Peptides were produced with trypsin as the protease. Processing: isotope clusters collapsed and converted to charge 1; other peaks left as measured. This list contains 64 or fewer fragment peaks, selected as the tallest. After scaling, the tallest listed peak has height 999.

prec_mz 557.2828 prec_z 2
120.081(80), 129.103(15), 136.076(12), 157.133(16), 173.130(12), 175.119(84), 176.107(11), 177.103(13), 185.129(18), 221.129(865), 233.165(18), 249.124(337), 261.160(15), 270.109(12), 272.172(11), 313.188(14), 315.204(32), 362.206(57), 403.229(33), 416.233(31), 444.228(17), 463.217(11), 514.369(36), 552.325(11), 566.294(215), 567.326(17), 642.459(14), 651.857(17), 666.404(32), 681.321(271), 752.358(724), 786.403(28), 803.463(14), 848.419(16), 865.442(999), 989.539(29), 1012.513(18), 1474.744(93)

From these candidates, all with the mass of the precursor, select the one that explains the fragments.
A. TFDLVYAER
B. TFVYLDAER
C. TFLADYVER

C

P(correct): 0.99
Identified fragments: y(1) = 175.12, y(3) = 403.23, y(4) = 566.29, y(5) = 681.32, y(6) = 752.36, y(7) = 865.44, y(8) = 1012.51, b(2) = 249.12, b(3) = 362.21, y(7)-NH3 = 848.42, a(2) = 221.13, internal-LA-CO = 157.13, internal-LA = 185.13, internal-FL-CO = 233.17, internal-FL = 261.16, internal-LADY = 463.22, F immonium = 120.08, Y immonium = 136.08